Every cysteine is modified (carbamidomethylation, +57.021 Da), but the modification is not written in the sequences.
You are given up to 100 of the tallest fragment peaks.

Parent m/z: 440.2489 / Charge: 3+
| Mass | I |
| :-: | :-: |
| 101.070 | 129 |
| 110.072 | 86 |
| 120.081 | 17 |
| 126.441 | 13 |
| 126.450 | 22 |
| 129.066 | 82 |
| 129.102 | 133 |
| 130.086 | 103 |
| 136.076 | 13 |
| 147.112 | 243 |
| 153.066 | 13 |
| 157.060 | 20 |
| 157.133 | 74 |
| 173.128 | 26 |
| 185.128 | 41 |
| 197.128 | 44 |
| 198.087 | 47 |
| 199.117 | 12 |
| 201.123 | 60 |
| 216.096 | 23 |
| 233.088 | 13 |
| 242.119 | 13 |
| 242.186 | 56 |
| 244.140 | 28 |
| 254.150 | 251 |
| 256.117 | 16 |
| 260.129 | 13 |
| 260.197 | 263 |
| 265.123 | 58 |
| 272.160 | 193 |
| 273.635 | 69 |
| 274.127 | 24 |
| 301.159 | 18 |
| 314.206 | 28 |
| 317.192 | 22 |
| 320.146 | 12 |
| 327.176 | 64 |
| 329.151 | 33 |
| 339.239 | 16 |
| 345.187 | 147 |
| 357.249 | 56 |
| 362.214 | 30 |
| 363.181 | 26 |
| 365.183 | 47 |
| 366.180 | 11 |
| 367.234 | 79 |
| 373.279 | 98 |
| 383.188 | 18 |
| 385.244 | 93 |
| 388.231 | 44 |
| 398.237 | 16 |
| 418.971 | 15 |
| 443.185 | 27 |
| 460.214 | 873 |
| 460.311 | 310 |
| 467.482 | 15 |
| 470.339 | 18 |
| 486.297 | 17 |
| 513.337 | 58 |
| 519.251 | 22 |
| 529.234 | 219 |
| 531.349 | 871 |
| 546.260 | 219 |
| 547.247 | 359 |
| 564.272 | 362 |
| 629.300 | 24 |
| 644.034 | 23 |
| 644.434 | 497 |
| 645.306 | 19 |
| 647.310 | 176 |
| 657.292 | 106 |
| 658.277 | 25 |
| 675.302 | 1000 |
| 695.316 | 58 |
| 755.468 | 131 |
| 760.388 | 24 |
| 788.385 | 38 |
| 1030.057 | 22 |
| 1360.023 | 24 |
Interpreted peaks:
y1 147.112
y2 260.197
y3 373.279
y4 460.311
y5 531.349
y6 644.434
b2 244.140
b3 345.187
b4 460.214
b5 547.247
b5++ 274.127
b6 675.302
b7 788.385
y1-H2O 129.102
y1-NH3 130.086
y2-H2O 242.186
y5-H2O 513.337
y6-NH3++ 314.206
y7-NH3 755.468
b3-H2O 327.176
b4-NH3 443.185
b5-H2O 529.234
b5-H2O++ 265.123
b6-H2O 657.292
b6-NH3 658.277
b6-H2O++ 329.151
a3 317.192
a5 519.251
a6 647.310
a7 760.388
int. LA-CO 157.133
int. SL-CO 173.128
int. LA 185.128
int. SQ-H2O 198.087
int. SL 201.123
int. SQ 216.096
int. LAS-H2O 254.150
int. LAS 272.160
int. LASL 385.244
imm Q 101.070
Top hit: RSTDSQLASLLK 99%
Error: -0.3 ppm | Matched intensity: 81% | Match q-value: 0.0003 | From protein: Carbohydrate kinase PfkB domain-containing protein (SMACR_00402, A0A8S8ZP86) | Residues the ladder does not order: R1-S2

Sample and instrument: The sample was obtained from Sordaria macrospora. The sample: strain: R19027 (wild type); genotype: wild type; genome: PRJNA391581; material: mycelium; time: 7 days; medium: BMM liquid medium; method: trypsin digestion, pH 8. Protein cleavage by trypsin.